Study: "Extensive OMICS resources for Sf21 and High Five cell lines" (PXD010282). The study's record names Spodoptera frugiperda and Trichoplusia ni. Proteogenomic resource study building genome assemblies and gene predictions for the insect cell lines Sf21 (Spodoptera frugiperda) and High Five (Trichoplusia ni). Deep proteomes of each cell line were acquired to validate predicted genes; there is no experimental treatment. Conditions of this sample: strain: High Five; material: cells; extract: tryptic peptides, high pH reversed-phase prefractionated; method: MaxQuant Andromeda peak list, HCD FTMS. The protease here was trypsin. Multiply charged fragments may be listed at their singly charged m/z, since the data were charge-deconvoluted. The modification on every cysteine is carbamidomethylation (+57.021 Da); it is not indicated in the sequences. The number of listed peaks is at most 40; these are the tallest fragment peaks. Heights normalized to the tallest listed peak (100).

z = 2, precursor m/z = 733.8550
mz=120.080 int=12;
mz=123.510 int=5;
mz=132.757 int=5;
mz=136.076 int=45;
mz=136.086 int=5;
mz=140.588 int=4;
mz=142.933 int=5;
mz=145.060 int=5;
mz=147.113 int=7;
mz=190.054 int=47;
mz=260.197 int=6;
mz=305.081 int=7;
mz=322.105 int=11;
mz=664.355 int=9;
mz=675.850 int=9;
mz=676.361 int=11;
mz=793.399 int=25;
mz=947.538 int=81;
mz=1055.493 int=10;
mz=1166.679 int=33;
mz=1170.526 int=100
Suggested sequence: (+42.01)-M(+15.99)DSQPCIFLGIK
How sure: fairly high, 90%
Other candidates: none
Mods: acetylation on the N-terminus and oxidation on M1
Elemental formula: C64H103N15O20S2
Calculated mass: 1465.6945 Da
Bonds covered: 5 of 11
Precursor neutral mass: 1465.695 Da
Peaks accounted for: 147.113 [y1] | 260.197 [y2] | 947.538 [y8] | 190.054 [b1] | 305.081 [b2] | 120.080 [Imm-F]